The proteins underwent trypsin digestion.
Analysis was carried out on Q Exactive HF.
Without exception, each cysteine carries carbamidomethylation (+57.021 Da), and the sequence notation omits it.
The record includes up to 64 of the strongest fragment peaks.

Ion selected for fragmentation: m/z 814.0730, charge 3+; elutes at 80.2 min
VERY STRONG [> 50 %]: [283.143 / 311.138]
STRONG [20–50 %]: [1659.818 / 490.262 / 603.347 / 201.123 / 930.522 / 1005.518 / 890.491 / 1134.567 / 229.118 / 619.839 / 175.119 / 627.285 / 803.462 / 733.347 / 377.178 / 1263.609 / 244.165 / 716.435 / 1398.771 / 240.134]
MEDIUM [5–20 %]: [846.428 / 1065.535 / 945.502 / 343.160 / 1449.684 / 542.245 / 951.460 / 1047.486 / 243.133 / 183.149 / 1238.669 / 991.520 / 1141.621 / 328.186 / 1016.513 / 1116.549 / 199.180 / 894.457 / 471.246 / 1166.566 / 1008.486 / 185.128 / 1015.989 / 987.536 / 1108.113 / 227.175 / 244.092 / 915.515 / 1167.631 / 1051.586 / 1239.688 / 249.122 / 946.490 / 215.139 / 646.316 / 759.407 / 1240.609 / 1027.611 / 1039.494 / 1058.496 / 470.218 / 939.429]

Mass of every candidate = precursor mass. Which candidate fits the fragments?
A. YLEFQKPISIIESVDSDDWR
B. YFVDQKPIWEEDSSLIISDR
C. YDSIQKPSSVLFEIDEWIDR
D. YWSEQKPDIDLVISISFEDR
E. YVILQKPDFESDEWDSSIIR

Choice B, YFVDQKPIWEEDSSLIISDR.

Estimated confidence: high
Ion assignments:
y1: 175.119
internal LI-CO: 199.180
internal SL: 201.123
internal LI: 227.175
internal DQ: 244.092
a2: 283.143
b2: 311.138
internal VDQ: 343.160
y3: 377.178
y4: 490.262
y5: 603.347
y6: 716.435
y7: 803.462
y8: 890.491
y15 2+: 894.457
b8: 991.520
y9: 1005.518
y18 2+: 1065.535
y10-H2O: 1116.549
y10: 1134.567
y11: 1263.609
y12: 1449.684
y14: 1659.818